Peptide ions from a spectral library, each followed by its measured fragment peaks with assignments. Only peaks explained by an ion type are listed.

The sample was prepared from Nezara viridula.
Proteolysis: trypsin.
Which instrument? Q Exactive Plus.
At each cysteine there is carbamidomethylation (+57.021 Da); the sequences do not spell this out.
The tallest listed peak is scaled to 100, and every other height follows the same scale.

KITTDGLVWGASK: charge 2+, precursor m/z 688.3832
101.108   6 a1
129.102   100 y1-H2O
130.086   4 y1-NH3
147.113   6 y1
159.092   2 W immonium
214.191   2 a2
215.138   1 internal IT
216.134   4 y2-H2O
224.175   4 b2-H2O
225.159   3 b2-NH3
234.145   14 y2
242.186   12 b2
305.182   4 y3
315.238   2 a3
343.233   2 b3
362.203   12 y4
548.282   22 y5
559.309   7 b5
629.336   11 y6-H2O
647.349   11 y6
679.374   9 p-H2O++
679.874   12 p-NH3++
729.414   2 b7
760.431   1 y7
817.455   16 y8
828.482   7 b8
932.480   11 y9
1014.560   2 b9
1033.531   15 y10
1116.568   4 y11-H2O
1134.578   57 y11
1142.617   2 b11
1229.658   2 b12
1247.661   16 y12
Reliability: secure

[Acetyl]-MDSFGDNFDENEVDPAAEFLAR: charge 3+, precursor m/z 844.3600
174.058   24 b1
175.119   7 y1
244.092   4 internal EN
246.155   4 y2
287.101   2 internal GDN
289.085   16 b2
348.122   4 a3
358.105   33 b3-H2O
376.117   15 b3
437.741   21 y8++
505.175   12 b4-H2O
506.308   11 y4
635.349   10 y5
706.385   21 y6
777.419   11 y7
874.477   100 y8
956.334   3 b8
989.504   59 y9
1053.362   2 b9-H2O
1088.577   15 y10
1331.665   10 y12
Reliability: secure

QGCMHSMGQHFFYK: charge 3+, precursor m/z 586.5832
129.102   56 y1-H2O
130.086   41 y1-NH3
133.042   10 C(cam) immonium
136.076   33 Y immonium
147.113   53 y1
169.060   7 b2-NH3
186.087   7 b2
267.149   3 internal FF-CO
269.106   8 internal MH
285.135   3 internal HF
292.164   8 y2-H2O
295.144   8 internal FF
298.608   11 b5-H2O++
310.175   39 y2
329.090   37 b3-NH3
342.122   23 b6-H2O++
371.189   27 y5++
457.244   24 y3
459.147   6 b4-H2O
463.727   8 y7++
529.250   7 y8++
568.708   19 b10-H2O++
569.205   72 b10-NH3++
572.762   15 y9++
580.579   45 p-H2O+++
580.910   100 p-NH3+++
596.204   3 b5-H2O
597.188   18 b5-NH3
604.312   22 y4
641.293   20 y10++
642.740   34 b11-NH3++
684.219   15 b6-NH3
715.778   11 b12-H2O++
716.274   23 b12-NH3++
741.370   23 y5
797.808   4 b13-NH3++
798.307   4 b13-NH3++ iso1
815.343   7 y13++
872.282   12 b8-NH3
889.313   4 b8
926.447   19 y7
999.364   8 b9-H2O
1000.340   31 b9-NH3
1057.488   11 y8
1144.523   12 y9
Reliability: secure

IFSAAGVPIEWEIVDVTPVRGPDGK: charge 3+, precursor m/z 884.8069
183.149   8 internal PI-CO
204.134   10 y2
211.144   7 internal PI
230.113   5 internal SAA
233.164   53 a2
235.107   5 internal FS
261.159   28 b2
287.136   9 internal SAAG
288.134   9 internal FSA-H2O
306.144   5 internal FSA
330.181   13 b3-H2O
340.187   16 internal PIE
348.190   11 b3
377.181   11 internal FSAA
401.218   10 b4-H2O
445.172   3 internal EWE
462.270   4 a5
473.235   4 y5
490.266   5 b5
519.292   2 a6
526.267   6 internal PIEW
547.288   5 b6
618.363   3 a7
622.331   5 internal PVRGPD
628.344   7 b7-H2O
646.352   6 b7
655.309   18 internal PIEWE
768.392   15 internal PIEWEI
825.457   24 y8
834.444   4 y15++
834.942   5 y15++ iso1
898.969   5 y16++
899.470   7 y16++ iso1
926.504   23 y9
955.503   2 y17++
995.028   5 y18-H2O++
995.523   8 y18-NH3++
1004.031   100 y18++
1025.574   22 y10
1053.568   7 y19++
1082.074   21 y20++
1082.575   35 y20++ iso1
1117.595   18 y21++
1140.599   28 y11
1153.111   4 y22++
1153.606   8 b11-H2O
1196.635   18 y23++
1197.132   34 y23++ iso1
1239.665   23 y12
1352.752   16 y13
1464.768   3 y14-NH3
1481.797   11 y14
2007.061   14 y18
Reliability: secure

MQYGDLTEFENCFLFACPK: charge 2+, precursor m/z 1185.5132
226.154   12 y2-H2O
243.078   13 b2-NH3
244.165   56 y2
260.105   100 b2
336.119   16 internal YGD
404.197   67 y3
423.167   15 b3
475.231   47 y4
577.214   14 b5-H2O
622.300   61 y5
735.380   16 y6
1156.518   45 y9
1285.563   63 y10
1432.650   85 y11
1561.680   53 y12
1662.727   74 y13
1948.848   19 b16-H2O
Reliability: secure